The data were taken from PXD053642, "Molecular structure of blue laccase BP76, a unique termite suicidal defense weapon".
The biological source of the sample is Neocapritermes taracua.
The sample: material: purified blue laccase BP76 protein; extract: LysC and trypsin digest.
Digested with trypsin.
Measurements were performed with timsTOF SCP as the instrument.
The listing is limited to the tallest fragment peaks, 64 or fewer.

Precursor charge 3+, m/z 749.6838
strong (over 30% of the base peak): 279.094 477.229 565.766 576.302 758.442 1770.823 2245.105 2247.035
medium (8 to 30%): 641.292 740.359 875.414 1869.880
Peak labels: -
Best match: unidentified